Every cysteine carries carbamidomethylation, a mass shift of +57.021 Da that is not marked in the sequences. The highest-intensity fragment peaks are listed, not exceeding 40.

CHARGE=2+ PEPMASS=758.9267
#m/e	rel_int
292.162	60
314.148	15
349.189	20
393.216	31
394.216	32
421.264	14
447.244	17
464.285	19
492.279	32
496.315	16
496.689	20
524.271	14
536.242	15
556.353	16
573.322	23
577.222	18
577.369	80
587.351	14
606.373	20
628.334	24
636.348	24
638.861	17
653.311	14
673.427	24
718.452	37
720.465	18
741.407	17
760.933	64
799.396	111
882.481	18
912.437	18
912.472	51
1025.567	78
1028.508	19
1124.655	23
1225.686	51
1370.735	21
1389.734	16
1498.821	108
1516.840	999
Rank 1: KYTVLLYLSSMAK
ID confidence: 0.99
Other contenders: none in contention
Modified residues: none | Theoretical neutral mass: 1515.8371 Da | Error: +1.2 ppm | Bond coverage: 8 of 12 | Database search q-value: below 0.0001 | Observed mass: 1515.839 Da | Stretches of unproven order: K1-Y2, L8-S10, M11-A12
Ions assigned:
  292.162 b2
  349.189 y3
  393.216 b3
  464.285 a4
  492.279 b4
  587.351 b5-H2O
  636.348 y6
  718.452 b6
  799.396 y7
  912.472 y8
  1025.567 y9
  1124.655 y10
  1225.686 y11
  1370.735 b12
  1516.840 precursor

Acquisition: The analysed material came from Flavobacterium johnsoniae. Conditions of this sample: medium: CYE medium. Cleavage enzyme: trypsin. Measured on timsTOF Pro.